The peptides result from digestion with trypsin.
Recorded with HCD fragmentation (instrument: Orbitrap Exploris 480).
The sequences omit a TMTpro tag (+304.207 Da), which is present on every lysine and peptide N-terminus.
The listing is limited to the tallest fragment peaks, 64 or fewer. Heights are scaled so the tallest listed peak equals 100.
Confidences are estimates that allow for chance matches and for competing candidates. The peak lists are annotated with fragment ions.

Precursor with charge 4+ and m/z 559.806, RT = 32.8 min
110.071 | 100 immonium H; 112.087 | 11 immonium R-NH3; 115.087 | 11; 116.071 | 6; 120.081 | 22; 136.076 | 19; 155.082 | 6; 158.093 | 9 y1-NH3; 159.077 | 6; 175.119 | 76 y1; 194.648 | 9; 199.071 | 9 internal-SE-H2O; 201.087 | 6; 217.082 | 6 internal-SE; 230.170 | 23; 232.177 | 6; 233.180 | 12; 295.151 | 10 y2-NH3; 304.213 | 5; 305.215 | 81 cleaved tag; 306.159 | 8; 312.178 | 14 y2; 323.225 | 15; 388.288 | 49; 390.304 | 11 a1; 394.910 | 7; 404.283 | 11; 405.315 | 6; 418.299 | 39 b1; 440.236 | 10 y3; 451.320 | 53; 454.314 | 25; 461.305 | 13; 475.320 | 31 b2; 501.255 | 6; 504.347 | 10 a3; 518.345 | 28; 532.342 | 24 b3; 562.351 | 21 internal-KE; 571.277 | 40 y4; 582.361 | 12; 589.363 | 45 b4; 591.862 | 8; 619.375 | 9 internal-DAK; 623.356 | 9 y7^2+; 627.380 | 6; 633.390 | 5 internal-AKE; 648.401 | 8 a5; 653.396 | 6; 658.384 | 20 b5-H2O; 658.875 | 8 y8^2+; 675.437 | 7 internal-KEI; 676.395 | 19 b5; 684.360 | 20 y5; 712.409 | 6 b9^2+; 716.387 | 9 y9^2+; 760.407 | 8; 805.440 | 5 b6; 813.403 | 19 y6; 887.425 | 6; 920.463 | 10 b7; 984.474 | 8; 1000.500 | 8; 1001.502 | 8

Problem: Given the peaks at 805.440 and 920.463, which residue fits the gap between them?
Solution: The separation is 115.023, consistent with aspartate (D) at residue mass 115.027.

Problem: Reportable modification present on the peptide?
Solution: Negative.

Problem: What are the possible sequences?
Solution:
1. LGGGSEDAKEIMQHR (almost certain)

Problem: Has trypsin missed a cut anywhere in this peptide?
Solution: The enzyme failed to cut after K9, giving a count of 1.

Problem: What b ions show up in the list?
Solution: b1, b2, b3, b4, b5, b6, b7 and b9.

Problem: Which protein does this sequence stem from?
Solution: RAC-alpha serine/threonine-protein kinase (AKT1, P31749), residues 392 to 406.